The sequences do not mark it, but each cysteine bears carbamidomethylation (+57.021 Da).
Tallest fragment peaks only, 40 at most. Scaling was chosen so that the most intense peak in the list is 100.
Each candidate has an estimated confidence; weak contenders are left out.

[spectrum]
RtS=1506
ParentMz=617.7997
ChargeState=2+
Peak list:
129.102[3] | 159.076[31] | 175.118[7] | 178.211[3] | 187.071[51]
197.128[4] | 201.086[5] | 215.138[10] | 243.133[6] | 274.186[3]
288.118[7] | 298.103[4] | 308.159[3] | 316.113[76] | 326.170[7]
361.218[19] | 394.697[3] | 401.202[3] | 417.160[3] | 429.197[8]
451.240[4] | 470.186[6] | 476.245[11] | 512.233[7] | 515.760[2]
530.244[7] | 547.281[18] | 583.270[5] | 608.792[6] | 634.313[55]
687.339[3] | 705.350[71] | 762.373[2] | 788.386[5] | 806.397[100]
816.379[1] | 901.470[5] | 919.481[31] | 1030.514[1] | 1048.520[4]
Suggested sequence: (ac)-SVAETGTSDAVR, probability 90%
Mods: acetylation on the N-terminus; Calculated mass: 1233.5837 Da; Error: +0.9 ppm; Matched intensity: 41%; Bond coverage: 5 of 11; Protein match: Enoyl-CoA hydratase (MSMEG_2229, A0QUJ3); Location: 2-13; Species: Mycolicibacterium smegmatis; Measured neutral mass: 1233.585 Da
Assignments:
175.118: y1
274.186: y2
288.118: int(ETG)
394.697: y8-H2O++
401.202: a4
429.197: b4
512.233: b5-H2O
530.244: b5
547.281: y5
608.792: precursor-H2O++
687.339: y7-H2O
705.350: y7
788.386: y8-H2O
806.397: y8

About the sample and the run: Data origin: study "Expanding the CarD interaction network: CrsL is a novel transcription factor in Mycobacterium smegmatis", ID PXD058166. The sample under study is from Mycolicibacterium smegmatis. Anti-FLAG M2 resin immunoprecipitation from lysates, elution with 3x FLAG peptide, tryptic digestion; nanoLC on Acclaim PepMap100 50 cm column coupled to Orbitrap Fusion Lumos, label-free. Recorded for this sample: material: cells; genotype: CarD-FLAG; treatment: anhydrotetracycline induction; dose: 1 ng/mL anhydrotetracycline; time: exponential phase (6 h); medium: Middlebrook 7H9 with 0.2% glycerol and 0.05% Tween 80; extract: anti-FLAG immunoprecipitation eluate. The digestion used trypsin. Instrument = Orbitrap Fusion Lumos; fragmentation = HCD.